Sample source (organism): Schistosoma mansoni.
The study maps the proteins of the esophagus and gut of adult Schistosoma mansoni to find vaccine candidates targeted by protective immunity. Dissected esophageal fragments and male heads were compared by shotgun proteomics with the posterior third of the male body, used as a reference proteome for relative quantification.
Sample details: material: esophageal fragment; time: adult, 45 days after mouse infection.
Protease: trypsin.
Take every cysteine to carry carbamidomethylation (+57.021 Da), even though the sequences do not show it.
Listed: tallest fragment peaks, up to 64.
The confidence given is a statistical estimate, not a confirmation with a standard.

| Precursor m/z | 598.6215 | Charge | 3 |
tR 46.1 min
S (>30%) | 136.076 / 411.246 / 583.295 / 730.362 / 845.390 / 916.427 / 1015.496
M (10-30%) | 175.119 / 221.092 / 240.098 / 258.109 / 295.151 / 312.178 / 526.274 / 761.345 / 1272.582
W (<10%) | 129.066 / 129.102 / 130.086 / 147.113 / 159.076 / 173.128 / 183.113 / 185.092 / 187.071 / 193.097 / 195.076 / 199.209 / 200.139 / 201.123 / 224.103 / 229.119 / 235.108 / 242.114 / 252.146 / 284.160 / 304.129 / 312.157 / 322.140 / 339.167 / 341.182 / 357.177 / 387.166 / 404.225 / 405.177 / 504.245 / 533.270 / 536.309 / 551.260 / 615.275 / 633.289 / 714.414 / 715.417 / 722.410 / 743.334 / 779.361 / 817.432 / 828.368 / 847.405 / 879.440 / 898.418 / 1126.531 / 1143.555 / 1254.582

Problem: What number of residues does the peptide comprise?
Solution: Peptide length = 16 residues.

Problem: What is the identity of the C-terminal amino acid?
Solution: Arginine (R).

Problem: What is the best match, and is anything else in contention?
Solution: YGTTVEQVADFGDVHR
Confidence: almost certain, 99%
Other candidates: none

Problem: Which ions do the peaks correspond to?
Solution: y8+ (916.427), y6+ (730.362), imm Y (136.076), y7+ (845.390), y5+ (583.295), y9+ (1015.496), y3+ (411.246), y1+ (175.119), b2+ (221.092), b7-H2O+ (761.345), y2-NH3+ (295.151), y4+ (526.274), int(EQ) (258.109), y2+ (312.178), int(EQ-H2O) (240.098), int(TV-CO) (173.128), int(TV) (201.123), b5-H2O+ (504.245), b7+ (779.361), b4-H2O+ (405.177), int(VEQ) (357.177), y10+ (1143.555), b6-H2O+ (633.289), a2+ (193.097), int(AD) (187.071), y10-NH3+ (1126.531), y8-H2O+ (898.418), int(TV-H2O) (183.113), int(VEQ-H2O) (339.167), y11-H2O+ (1254.582), int(GT) (159.076), b3+ (322.140), int(VE) (229.119), b3-H2O+ (304.129), y7-NH3+ (828.368)

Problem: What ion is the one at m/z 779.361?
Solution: m/z 779.361 is due to b7+, that is, the first 7 residues (YGTTVEQ), charge 1+.

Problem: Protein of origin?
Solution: Nesprin-1 (A0A5K4FED1), residues 573 to 588; the same sequence is also encoded elsewhere (other genes: 2).

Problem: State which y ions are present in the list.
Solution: y1, y2, y3, y4, y5, y6, y7, y8, y9 and y10.